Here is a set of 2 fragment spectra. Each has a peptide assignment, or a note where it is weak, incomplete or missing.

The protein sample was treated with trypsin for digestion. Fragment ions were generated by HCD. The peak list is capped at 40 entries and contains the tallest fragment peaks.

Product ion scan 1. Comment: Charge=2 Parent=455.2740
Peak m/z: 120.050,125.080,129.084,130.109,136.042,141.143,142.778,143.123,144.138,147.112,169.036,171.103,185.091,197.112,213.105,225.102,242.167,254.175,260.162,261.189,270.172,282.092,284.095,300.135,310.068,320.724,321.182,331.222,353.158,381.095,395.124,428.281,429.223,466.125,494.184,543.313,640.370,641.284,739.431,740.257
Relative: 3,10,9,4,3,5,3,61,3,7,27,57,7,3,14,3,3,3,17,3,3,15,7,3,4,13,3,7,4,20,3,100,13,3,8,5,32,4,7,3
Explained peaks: a2 = 143.123 | y1 = 147.112 | b3 = 270.172 | y3 = 331.222 | y4 = 428.281 | y5 = 543.313 | y6 = 640.370 | y7 = 739.431
Match: AVVPDPALK
Certainty: near certain, 99%

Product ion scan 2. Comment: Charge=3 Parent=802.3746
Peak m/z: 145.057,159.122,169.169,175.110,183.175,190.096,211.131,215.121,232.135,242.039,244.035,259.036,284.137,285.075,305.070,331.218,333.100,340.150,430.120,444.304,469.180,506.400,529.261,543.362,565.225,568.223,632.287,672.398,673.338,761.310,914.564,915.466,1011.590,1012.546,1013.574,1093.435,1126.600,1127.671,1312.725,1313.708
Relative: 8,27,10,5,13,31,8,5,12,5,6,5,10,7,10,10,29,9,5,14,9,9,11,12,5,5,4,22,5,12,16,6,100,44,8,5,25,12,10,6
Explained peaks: a1 = 145.057 | y2-NH3 = 215.121 | y2 = 232.135 | y3 = 331.218 | b2 = 333.100 | y4 = 444.304 | y5 = 543.362 | y6 = 672.398 | y8 = 914.564 | y9 = 1011.590 | b9 = 1093.435 | y10 = 1126.600 | y11 = 1312.725 | y11 M+1 = 1313.708
Match: [Carbamidomethyl]-DC[Carbamidomethyl]PVSSFNEWDPLEEVIVGR
Certainty: long shot, 30%
Next best: D[Carbamidomethyl]C[Carbamidomethyl]PVSSFNEWDPLEEVIVGR (long shot, 5%)